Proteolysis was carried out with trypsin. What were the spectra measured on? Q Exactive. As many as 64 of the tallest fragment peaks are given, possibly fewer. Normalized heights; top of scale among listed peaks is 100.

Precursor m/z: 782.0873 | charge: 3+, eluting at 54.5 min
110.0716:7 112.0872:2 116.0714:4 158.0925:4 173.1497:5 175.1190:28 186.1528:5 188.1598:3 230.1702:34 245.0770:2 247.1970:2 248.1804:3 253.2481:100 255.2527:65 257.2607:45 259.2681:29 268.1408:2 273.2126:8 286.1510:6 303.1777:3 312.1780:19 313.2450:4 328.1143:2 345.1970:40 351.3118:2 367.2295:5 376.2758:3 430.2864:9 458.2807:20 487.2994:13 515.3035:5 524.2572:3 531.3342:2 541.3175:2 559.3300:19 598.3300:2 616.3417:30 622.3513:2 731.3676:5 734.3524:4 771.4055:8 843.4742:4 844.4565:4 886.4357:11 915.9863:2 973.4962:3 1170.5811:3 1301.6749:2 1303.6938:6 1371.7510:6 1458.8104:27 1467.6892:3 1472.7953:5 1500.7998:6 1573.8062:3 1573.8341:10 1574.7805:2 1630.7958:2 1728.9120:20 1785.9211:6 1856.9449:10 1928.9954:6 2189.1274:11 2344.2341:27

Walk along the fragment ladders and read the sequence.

Given a precursor m/z of 782.0873 and a charge of 3+, the neutral mass equals 2343.240 Da.

Start at 19.018 (water plus a proton) and follow the y series from the C-terminus:
y1 175.1190: +156.1012 = R
y2 303.1777: +128.0587 = Q
y4 487.2994: +184.1217 = a mass that would fit A + L/I
y5 616.3417: +129.0423 = E
y6 731.3676: +115.0259 = D
y7 844.4565: +113.0889 = L/I
y8 973.4962: +129.0397 = E
y10 1458.8104: +485.3142 = a mass that would fit K(+229.16) + Q
y11 1573.8341: +115.0237 = D
y13 1785.9211: +212.0870 = a mass that would fit D + P
Subtracting the last y ion from MH+: 558.33 = a stretch of undetermined residues

b ladder, read from the N-terminal end, beginning with a proton (1.007):
b1 345.1970: +344.1897 = D with the terminal +229.16
b2 458.2807: +113.0837 = L/I
b3 559.3300: +101.0493 = T
b5 771.4055: +212.0755 = a mass that would fit D + P
b6 886.4357: +115.0302 = D
b8 1371.7510: +485.3153 = a mass that would fit K(+229.16) + Q
b9 1500.7998: +129.0488 = E
b11 1728.9120: +228.1122 = a mass that would fit D + L/I, or E + V, or M + P
b13 1928.9954: +200.0834 = a mass that would fit A + E
Delta mass, final b ion to full peptide (MH+ minus water): 397.24 = a stretch of undetermined residues

Between the cleavages of b 1928.9954 and y 487.2994, by the precursor mass: 71.04 = A
Between the cleavages of b 1928.9954 and y 303.1777, by the precursor mass: 113.08 = L/I

These singly charged ions give only part of the sequence: [TMT6plex]-DLT{212.0755}D{485.3153}ELDEALQR. L stands for leucine or isoleucine, which have the same mass.

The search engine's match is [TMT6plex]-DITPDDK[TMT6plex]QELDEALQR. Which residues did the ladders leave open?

212.0755 Da is PD, whose residues add up to 212.080.
485.3153 Da is K[TMT6plex]Q, whose residues add up to 485.316.
Peptide mass: 2343.232 Da (calculated).

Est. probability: 0.95
Fragment matches:
y(1) +R: 175.1190
y(2) +Q: 303.1777
y(4) +AL: 487.2994
y(5) +E: 616.3417
y(6) +D: 731.3676
y(7) +L: 844.4565
y(8) +E: 973.4962
y(10) +K[TMT6plex]Q: 1458.8104
y(11) +D: 1573.8341
y(13) +PD: 1785.9211
b(1) +[TMT6plex]-D: 345.1970
b(2) +I: 458.2807
b(3) +T: 559.3300
b(5) +PD: 771.4055
b(6) +D: 886.4357
b(7)++ +K[TMT6plex]: 622.3513
b(8) +Q: 1371.7510
b(9) +E: 1500.7998
b(11) +LD: 1728.9120
b(13) +EA: 1928.9954
y(1)-NH3: 158.0925
y(2)-NH3: 286.1510
y(5)-H2O: 598.3300
b(3)-H2O: 541.3175
a(2): 430.2864
a(3): 531.3342
a(9): 1472.7953
p: 2344.2341
int(PDD): 328.1143
immonium R-NH3: 112.0872
cleaved tag: 230.1702